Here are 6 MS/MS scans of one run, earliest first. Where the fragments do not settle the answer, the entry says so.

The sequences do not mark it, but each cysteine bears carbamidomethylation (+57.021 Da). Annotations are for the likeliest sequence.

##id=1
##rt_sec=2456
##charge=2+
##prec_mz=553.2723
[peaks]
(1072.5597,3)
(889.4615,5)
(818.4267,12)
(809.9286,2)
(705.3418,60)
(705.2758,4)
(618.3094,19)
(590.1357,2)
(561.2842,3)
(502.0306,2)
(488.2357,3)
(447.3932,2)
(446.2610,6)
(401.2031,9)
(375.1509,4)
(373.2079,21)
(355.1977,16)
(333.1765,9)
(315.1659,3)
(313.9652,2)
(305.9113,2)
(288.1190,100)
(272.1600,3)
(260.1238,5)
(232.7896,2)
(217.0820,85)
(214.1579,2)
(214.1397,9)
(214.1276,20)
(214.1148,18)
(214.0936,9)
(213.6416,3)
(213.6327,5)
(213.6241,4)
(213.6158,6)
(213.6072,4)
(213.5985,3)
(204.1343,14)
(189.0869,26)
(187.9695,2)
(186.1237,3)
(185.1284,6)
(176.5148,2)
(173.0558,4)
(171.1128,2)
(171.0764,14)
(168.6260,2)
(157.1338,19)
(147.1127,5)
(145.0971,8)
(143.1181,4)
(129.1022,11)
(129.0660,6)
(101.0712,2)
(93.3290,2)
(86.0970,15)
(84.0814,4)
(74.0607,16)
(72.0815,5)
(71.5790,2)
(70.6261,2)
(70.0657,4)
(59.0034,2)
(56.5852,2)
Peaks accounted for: a1 (74.0607), Imm-K-NH3 (84.0814), Imm-L/I (86.0970), y1-H2O (129.1022), y1 (147.1127), int AI-CO (157.1338), int GD (173.0558), int AI (185.1284), y2-H2O (186.1237), a2 (189.0869), y2 (204.1343), b2 (217.0820), a3 (260.1238), int AIS (272.1600), b3 (288.1190), y3-H2O (315.1659), y3 (333.1765), a4 (373.2079), b4 (401.2031), y4 (446.2610), b5 (488.2357), y5 (561.2842), y6 (618.3094), y7 (705.3418), y8 (818.4267), y9 (889.4615)
Candidates:
  TDAISGDIEGK [99%]

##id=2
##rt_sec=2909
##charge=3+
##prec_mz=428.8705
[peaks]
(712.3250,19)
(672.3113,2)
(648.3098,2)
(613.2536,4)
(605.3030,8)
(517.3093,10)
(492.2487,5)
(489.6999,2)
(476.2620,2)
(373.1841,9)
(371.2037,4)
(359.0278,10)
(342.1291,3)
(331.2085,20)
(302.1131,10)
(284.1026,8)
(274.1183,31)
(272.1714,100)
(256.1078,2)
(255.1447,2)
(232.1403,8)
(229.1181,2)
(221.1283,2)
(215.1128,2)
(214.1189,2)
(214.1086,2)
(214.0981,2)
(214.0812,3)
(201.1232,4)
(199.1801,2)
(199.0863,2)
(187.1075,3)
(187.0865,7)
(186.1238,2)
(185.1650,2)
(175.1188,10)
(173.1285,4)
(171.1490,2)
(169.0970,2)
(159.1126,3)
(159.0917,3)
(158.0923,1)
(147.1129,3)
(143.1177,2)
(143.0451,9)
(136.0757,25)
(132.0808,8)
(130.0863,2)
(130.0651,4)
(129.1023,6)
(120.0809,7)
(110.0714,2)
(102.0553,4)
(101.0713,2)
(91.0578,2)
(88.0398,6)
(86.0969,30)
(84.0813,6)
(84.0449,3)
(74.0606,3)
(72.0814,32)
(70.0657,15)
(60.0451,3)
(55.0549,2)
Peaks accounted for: Imm-P (70.0657), Imm-V (72.0814), Imm-E-H2O (84.0449), a1 (88.0398), Imm-E (102.0553), y1-NH3 (158.0923), Imm-W (159.0917), y1 (175.1188), y2-NH3 (255.1447), y2 (272.1714), a2 (274.1183), b2-H2O (284.1026), b2 (302.1131), int DPE (342.1291), int VRD (371.2037), a3 (373.1841), y8^2 (492.2487), b5 (672.3113)
Candidates:
  DWVRDPEDPR [90%]
Likely co-fragmented peptide: ARFTEYSVVGR/3 at m/z 428.89, with y2 (232.1403), y3 (331.2085), b4 (476.2620), y5 (517.3093), b5 (605.3030)

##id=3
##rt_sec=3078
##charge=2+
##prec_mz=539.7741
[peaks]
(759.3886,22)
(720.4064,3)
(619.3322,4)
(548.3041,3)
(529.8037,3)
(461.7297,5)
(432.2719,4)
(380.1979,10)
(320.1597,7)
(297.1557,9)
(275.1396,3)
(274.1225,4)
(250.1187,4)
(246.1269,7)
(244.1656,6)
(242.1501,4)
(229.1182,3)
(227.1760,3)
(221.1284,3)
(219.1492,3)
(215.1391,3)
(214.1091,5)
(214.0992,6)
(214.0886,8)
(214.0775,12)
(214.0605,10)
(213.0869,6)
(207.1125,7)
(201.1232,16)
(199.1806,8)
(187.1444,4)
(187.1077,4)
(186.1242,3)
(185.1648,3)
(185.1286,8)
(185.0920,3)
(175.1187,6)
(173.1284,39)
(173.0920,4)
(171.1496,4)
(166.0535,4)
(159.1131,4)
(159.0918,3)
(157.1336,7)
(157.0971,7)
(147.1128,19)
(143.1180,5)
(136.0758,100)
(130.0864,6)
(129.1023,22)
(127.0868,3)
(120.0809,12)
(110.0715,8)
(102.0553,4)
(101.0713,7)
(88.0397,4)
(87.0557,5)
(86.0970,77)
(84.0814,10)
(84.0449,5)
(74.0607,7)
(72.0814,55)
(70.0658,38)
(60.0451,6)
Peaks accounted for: Imm-P (70.0658), Imm-V (72.0814), Imm-T (74.0607), Imm-K-NH3 (84.0814), Imm-L/I (86.0970), Imm-D (88.0397), a2 (129.1023), y1-NH3 (130.0864), Imm-Y (136.0758), y1 (147.1128), b2 (157.0971), int TA (173.0920), int PD-CO (185.0920), y2-NH3 (201.1232), int PD (213.0869), int DI (229.1182), b3 (320.1597), y7^2 (380.1979), y8^2 (461.7297), y7 (759.3886)
Candidates:
  VGYPDIDTAK [90%]

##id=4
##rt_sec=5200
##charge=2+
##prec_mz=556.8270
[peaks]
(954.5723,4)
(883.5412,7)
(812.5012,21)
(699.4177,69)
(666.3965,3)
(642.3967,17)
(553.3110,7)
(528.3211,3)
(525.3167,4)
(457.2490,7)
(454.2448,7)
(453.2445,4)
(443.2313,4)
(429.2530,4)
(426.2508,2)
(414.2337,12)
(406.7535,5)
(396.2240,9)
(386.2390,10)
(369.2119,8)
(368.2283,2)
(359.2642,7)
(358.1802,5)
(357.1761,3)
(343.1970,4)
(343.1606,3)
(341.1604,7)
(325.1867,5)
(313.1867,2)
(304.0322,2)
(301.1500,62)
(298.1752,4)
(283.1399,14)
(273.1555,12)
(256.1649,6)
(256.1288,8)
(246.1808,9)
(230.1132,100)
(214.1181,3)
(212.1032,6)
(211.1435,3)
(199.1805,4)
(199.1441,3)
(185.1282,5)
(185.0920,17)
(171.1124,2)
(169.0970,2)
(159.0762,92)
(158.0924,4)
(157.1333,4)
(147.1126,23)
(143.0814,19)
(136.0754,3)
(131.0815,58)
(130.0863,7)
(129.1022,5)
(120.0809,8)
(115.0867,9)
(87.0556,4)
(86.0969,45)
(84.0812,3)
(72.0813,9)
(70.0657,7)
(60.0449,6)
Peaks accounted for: a1 (60.0449), Imm-P (70.0657), Imm-V (72.0813), Imm-K-NH3 (84.0812), Imm-L/I (86.0969), int AA-CO (115.0867), y1-H2O (129.1022), y1-NH3 (130.0863), a2 (131.0815), int AA (143.0814), y1 (147.1126), int AL-CO (157.1333), b2 (159.0762), int LG (171.1124), int AL (185.1282), b3-H2O (212.1032), int AAA (214.1181), b3 (230.1132), y2 (246.1808), int AAL (256.1649), a4 (273.1555), b4-H2O (283.1399), b4 (301.1500), y5-NH3^2 (313.1867), int GPW (341.1604), y3 (359.2642), a5 (386.2390), b5-H2O (396.2240), y7^2 (406.7535), b5 (414.2337), b6-H2O (453.2445), int LGPW (454.2448), y4-NH3 (528.3211), y5 (642.3967), y6 (699.4177), y7 (812.5012), y8 (883.5412), y9 (954.5723)
Candidates:
  SAAALGPWLVK [99%]

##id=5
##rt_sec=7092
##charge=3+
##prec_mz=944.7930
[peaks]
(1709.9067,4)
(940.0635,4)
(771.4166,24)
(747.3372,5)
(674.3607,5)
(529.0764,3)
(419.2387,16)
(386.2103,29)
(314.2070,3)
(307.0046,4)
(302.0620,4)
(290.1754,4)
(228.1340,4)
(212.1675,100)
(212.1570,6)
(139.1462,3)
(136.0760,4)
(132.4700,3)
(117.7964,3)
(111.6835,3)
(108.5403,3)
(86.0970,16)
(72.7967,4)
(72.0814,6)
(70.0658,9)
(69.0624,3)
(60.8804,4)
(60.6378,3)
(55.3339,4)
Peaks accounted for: Imm-P (70.0658), Imm-L/I (86.0970), Imm-Y (136.0760), y7^2 (386.2103), y3 (419.2387), y6 (674.3607), b7 (747.3372), y7 (771.4166)
Candidates:
  YAGNNNIIIAQMDATENDIPPSAPFR [60%]
  other [40%]

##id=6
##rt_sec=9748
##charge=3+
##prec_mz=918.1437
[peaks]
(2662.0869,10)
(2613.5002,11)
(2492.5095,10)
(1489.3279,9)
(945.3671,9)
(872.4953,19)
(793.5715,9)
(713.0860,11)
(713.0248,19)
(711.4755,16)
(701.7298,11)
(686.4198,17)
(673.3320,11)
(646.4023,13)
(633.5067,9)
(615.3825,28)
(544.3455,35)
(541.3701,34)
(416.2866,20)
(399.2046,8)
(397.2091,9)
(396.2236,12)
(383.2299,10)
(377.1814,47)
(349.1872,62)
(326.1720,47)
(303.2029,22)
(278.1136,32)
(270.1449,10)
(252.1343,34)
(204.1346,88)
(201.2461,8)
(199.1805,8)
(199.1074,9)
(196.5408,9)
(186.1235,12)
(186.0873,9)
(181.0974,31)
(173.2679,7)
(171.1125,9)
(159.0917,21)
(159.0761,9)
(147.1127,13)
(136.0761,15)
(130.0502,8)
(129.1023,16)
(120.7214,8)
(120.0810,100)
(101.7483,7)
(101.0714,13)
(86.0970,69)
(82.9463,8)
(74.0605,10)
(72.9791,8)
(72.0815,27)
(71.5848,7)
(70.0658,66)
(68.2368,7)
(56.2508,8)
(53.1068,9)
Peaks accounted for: Imm-P (70.0658), Imm-V (72.0815), y1^2 (74.0605), Imm-L/I (86.0970), Imm-Q (101.0714), Imm-F (120.0810), y1-H2O (129.1023), Imm-Y (136.0761), y1 (147.1127), int TG (159.0761), Imm-W (159.0917), int VA (171.1125), int GQ (186.0873), y2-H2O (186.1235), y2 (204.1346), b3 (278.1136), y3 (303.2029), a4 (349.1872), b4 (377.1814), int VPAQ (396.2236), y4 (416.2866), y6 (544.3455), y7 (615.3825), b7 (673.3320), y8 (686.4198), y9 (872.4953)
Candidates:
  YGGVPAQVATFFDQTGQLWAAGALVGK [90%]

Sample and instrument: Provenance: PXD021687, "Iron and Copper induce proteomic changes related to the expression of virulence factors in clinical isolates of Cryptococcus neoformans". Biological source: Cryptococcus neoformans VNI. Conditions of this sample: strain: clinical isolate 2807 (VNI); material: cytoplasmic protein extract of yeast cells; medium: minimal medium. The proteins underwent trypsin digestion. The spectra were recorded on Q Exactive HF.